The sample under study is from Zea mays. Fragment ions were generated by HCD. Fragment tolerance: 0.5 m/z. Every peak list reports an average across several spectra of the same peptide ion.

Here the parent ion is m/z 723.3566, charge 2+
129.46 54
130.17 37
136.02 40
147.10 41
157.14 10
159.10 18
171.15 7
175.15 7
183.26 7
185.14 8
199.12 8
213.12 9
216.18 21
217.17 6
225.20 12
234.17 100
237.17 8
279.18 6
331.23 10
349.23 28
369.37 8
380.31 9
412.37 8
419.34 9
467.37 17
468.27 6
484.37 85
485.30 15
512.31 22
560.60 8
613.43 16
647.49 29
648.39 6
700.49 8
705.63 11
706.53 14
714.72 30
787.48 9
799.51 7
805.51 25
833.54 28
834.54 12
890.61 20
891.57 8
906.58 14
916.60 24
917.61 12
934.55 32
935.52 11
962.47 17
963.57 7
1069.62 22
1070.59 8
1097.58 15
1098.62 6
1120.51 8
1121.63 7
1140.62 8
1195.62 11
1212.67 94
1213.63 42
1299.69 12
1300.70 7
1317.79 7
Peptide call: RIVDYWTYDSK [almost certain]
Monoisotopic mass: 1444.6987 Da
Bonds covered: 8 of 10
Fragment assignments: y1-NH3+ at 130.17, imm(Y) at 136.02, y1+ at 147.10, imm(W) at 159.10, y2-H2O+ at 216.18, y2+ at 234.17, y3-H2O+ at 331.23, y3+ at 349.23, b3+ at 369.37, b4-NH3+ at 467.37, b4-NH3+ isotope at 468.27, b4+ at 484.37, b4+ isotope at 485.30, y4+ at 512.31, y5+ at 613.43, b5+ at 647.49, b5+ isotope at 648.39, precursor-H2O++ at 714.72, y6+ at 799.51, a6+ at 805.51, b6+ at 833.54, b6+ isotope at 834.54, a7+ at 906.58, b7-H2O+ at 916.60, b7-H2O+ isotope at 917.61, b7+ at 934.55, b7+ isotope at 935.52, y7+ at 962.47, y7+ isotope at 963.57, a8+ at 1069.62, b8+ at 1097.58, b8+ isotope at 1098.62, b9-NH3+ at 1195.62, b9+ at 1212.67, b9+ isotope at 1213.63, b10+ at 1299.69, b10+ isotope at 1300.70